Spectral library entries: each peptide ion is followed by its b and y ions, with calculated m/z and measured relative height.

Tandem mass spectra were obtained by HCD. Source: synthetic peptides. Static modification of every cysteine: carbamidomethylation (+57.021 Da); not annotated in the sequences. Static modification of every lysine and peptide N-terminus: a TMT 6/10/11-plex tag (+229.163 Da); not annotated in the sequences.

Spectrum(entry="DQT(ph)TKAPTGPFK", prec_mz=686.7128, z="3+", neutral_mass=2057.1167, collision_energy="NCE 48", mz_values=[310.702, 345.197, 376.276, 473.256, 523.344, 620.397, 652.411, 677.418, 778.466, 857.471, 875.519, 946.556], intensity_values=[4, 100, 71, 28, 15, 27, 2, 41, 12, 10, 37, 10], assignment=["y3^2", "b1", "y1", "b2", "y2", "y3", "y8^2", "y4", "y5", "y11^2", "y6", "y7"])

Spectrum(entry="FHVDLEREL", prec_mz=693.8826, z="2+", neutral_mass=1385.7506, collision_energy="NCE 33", mz_values=[364.700, 377.239, 417.246, 421.242, 485.763, 505.767, 514.298, 546.288, 563.814, 613.366, 628.335, 659.372, 728.393, 774.399, 841.477, 873.468, 970.520, 1010.527], intensity_values=[19, 45, 28, 7, 9, 8, 23, 14, 37, 18, 29, 100, 88, 14, 8, 15, 13, 34], assignment=["b4^2", "b1", "y3", "b5^2", "b6^2", "y8^2", "b2", "y4", "b7^2", "b3", "b8^2", "y5", "b4", "y6", "b5", "y7", "b6", "y8"])

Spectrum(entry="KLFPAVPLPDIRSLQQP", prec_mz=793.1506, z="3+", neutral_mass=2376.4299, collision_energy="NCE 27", mz_values=[116.071, 244.129, 350.760, 424.294, 472.820, 508.339, 527.288, 557.873, 606.399, 632.356, 662.941, 681.891, 765.936, 768.981, 841.489, 847.581, 956.516, 1015.670, 1053.569, 1067.661, 1114.739, 1131.691, 1166.653, 1263.706, 1530.864], intensity_values=[3, 1, 2, 20, 2, 16, 8, 100, 4, 16, 28, 2, 3, 17, 14, 4, 1, 2, 18, 3, 18, 4, 2, 29, 2], assignment=["y1", "y2", "b2^2", "b3^2", "b4^2", "b5^2", "y9^2", "b6^2", "b7^2", "y11^2", "b8^2", "y12^2", "y14^2", "b10^2", "y7", "b3", "y8", "b5", "y9", "b15^2", "b6", "b16^2", "y10", "y11", "y14"])

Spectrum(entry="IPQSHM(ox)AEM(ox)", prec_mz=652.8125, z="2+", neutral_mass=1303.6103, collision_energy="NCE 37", mz_values=[166.053, 295.096, 343.254, 366.133, 396.732, 440.307, 470.250, 505.768, 513.168, 568.366, 570.289, 650.227, 655.398, 792.457, 939.492, 962.371], intensity_values=[23, 9, 88, 6, 97, 5, 69, 29, 2, 50, 10, 2, 100, 41, 3, 4], assignment=["y1", "y2", "b1", "y3", "b5^2", "b2", "b6^2", "b7^2", "y4", "b3", "b8^2", "y5", "b4", "b5", "b6", "y8"])

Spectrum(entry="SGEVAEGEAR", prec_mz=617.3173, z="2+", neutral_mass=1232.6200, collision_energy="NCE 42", mz_values=[175.119, 246.156, 317.202, 374.224, 432.220, 503.266, 561.263, 602.335, 632.300, 673.372, 731.368, 802.414, 859.436, 860.411, 917.432, 988.478], intensity_values=[73, 100, 18, 10, 42, 49, 9, 45, 11, 36, 18, 49, 22, 10, 10, 17], assignment=["y1", "y2", "b1", "b2", "y4", "b3", "y5", "b4", "y6", "b5", "y7", "b6", "b7", "y8", "y9", "b8"])

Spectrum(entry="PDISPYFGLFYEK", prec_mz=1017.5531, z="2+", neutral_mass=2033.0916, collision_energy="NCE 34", mz_values=[376.276, 442.250, 505.318, 555.334, 642.366, 668.382, 696.874, 739.419, 815.450, 902.482, 928.534, 985.556, 1049.551, 1106.572, 1132.624, 1219.656, 1295.687, 1366.724, 1392.740, 1479.772, 1529.788, 1592.856, 1658.830], intensity_values=[37, 100, 17, 36, 50, 20, 1, 1, 14, 8, 4, 18, 7, 6, 7, 5, 2, 4, 17, 9, 2, 6, 2], assignment=["y1", "b2", "y2", "b3", "b4", "y3", "y9^2", "b5", "y4", "b6", "y5", "y6", "b7", "b8", "y7", "b9", "y8", "b10", "y9", "y10", "b11", "y11", "b12"])

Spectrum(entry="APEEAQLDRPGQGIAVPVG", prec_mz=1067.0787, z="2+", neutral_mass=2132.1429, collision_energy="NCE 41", mz_values=[175.108, 272.160, 301.207, 371.229, 398.260, 527.303, 620.330, 656.345, 727.382, 761.397, 789.907, 846.449, 855.441, 881.968, 931.502, 968.525, 1050.605, 1083.552, 1165.632, 1239.653, 1336.706, 1406.775, 1477.812, 1578.807, 1606.855, 1735.897, 1832.950], intensity_values=[8, 41, 100, 2, 4, 15, 4, 22, 13, 1, 8, 11, 17, 12, 2, 5, 34, 11, 2, 2, 1, 2, 5, 2, 3, 2, 6], assignment=["y2", "y3", "b1", "y4", "b2", "b3", "b9^2", "b4", "b5", "b12^2", "b13^2", "b14^2", "b6", "b15^2", "b16^2", "b7", "y11", "b8", "y12", "b9", "b10", "y14", "y15", "b13", "y16", "y17", "y18"])